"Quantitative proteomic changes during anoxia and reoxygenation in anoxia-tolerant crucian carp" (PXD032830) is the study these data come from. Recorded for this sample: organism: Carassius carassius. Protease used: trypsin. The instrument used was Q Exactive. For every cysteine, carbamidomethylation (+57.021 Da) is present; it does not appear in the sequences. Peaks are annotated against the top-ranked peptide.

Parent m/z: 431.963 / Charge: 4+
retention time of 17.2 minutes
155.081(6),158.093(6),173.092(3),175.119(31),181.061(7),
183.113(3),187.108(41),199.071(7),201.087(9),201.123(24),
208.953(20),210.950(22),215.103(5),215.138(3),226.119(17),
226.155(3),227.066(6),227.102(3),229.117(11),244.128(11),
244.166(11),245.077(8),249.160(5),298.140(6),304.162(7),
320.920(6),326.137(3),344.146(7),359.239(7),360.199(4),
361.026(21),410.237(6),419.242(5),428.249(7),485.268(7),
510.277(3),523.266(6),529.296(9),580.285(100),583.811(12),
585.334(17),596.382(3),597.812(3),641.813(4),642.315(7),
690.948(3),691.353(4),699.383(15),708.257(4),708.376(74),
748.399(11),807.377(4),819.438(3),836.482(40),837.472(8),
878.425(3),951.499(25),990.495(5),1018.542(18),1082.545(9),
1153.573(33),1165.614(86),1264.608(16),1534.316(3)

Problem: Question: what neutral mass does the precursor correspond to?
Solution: Computed: 1723.823 Da. Method: (m/z − 1.00728) × 4.

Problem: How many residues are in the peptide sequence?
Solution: It contains 15 residues.

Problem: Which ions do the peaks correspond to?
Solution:
* 175.119 = y1+
* 360.199 = y3+
* 523.266 = y4+
* 580.285 = y5+
* 708.376 = y6+
* 836.482 = y7+
* 951.499 = y8+
* 1082.545 = y9+
* 1153.573 = y10+
* 641.813 = y11++
* 691.353 = y12++
* 229.117 = b2+
* 344.146 = b3+
* 158.093 = y1-NH3+
* 819.438 = y7-NH3+
* 1264.608 = y11-H2O+
* 326.137 = b3-H2O+
* 201.123 = a2+
* 173.092 = int(EA-CO)
* 187.108 = int(DV-CO)
* 201.087 = int(EA)
* 215.103 = int(DV)
* 227.066 = int(ED-H2O)
* 244.128 = int(DK)
* 245.077 = int(ED)

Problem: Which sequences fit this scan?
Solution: VEDVEAMDKKGYNAR, probability 99%

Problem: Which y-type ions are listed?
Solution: y1, y3, y4, y5, y6, y7, y8, y9, y10, y11 and y12.

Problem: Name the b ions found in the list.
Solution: b2 and b3.

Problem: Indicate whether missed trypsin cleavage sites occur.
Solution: 2, C-terminal to K9 and K10.